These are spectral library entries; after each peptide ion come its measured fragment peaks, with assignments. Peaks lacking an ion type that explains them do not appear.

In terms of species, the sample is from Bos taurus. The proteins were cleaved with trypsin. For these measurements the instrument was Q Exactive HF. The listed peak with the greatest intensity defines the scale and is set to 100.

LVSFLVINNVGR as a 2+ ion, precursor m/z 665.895
120.08	12	F immonium
175.12	8	y1
185.16	100	a2
207.11	10	int SF-CO
213.16	58	b2
235.11	20	int SF
261.16	8	int FL
282.18	12	b3-H2O
300.19	13	b3
348.19	21	int SFL
429.25	12	b4-H2O
447.26	14	b4
559.29	22	y5
560.34	11	b5
672.37	61	y6
771.44	74	y7
884.53	45	y8
1031.59	14	y9
1118.63	65	y10
Match confidence: near certain

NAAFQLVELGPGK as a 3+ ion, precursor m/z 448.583
102.06	15	E immonium
120.08	100	F immonium
129.10	74	y1-H2O
147.11	27	y1
158.09	26	a2
186.09	33	b2
257.13	31	b3
301.19	31	y3
347.17	24	int AFQ
358.21	59	y4
471.29	23	y5
582.33	25	y6-H2O
600.33	56	y6
699.40	42	y7
Match confidence: near certain

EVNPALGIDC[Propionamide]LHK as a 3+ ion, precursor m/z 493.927
102.05	33	a1
110.07	31	H immonium
129.10	100	y1-H2O
130.09	31	y1-NH3
147.11	54	y1
201.12	86	a2
211.11	31	b2-H2O
282.18	19	int PAL
283.14	17	int NPA
284.17	21	y2
325.15	30	b3-H2O
339.20	18	int PALG
379.87	18	y10^3
428.72	20	y7^2
485.26	32	y8^2
520.78	20	y9^2
569.31	68	y10^2
571.30	25	y4
686.33	34	y5
856.43	67	y7
969.52	42	y8
Match confidence: near certain

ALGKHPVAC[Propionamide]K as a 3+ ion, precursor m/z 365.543
84.08	15	K-NH3 immonium
86.10	100	L/I immonium
110.07	14	H immonium
129.10	23	y1-H2O
130.09	9	y1-NH3
147.11	14	y1
157.13	37	a2
185.13	10	b2
186.12	8	int GK
294.66	20	y5^2
363.19	11	y6^2
392.19	11	y3
455.75	15	y8^2
491.26	7	y4
512.29	8	y9^2
588.32	28	y5
Match confidence: near certain

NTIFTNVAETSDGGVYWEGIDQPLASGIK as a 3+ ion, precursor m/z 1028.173
216.10	18	b2
244.09	7	int DQ
282.18	6	int PLA
285.16	6	int NVA
311.17	20	b3-H2O
316.13	11	int WE
317.22	14	y3
322.15	8	int YW-CO
329.18	16	b3
350.15	17	int YW
404.25	27	y4
475.29	21	y5
685.42	64	y7
772.40	11	b7-H2O
773.37	12	b7-NH3
790.41	27	b7
796.46	15	y8-NH3
813.48	23	y8
844.41	16	b8-NH3
928.51	65	y9
973.46	9	b9-NH3
990.50	9	b9
1041.59	16	y10
1098.62	100	y11
1209.63	8	y12-H2O
1227.66	46	y12
1407.64	7	b14
1408.64	10	b14 iso1
1413.74	42	y13
1506.69	10	b15
1576.79	24	y14
Match confidence: near certain

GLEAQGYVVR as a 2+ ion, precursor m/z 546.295
86.10	38	L/I immonium
102.05	18	E immonium
143.12	100	a2
171.11	60	b2
175.12	25	y1
300.16	17	b3
373.25	20	y3
593.34	48	y5
721.41	23	y6
792.43	41	y7
921.48	28	y8
Match confidence: near certain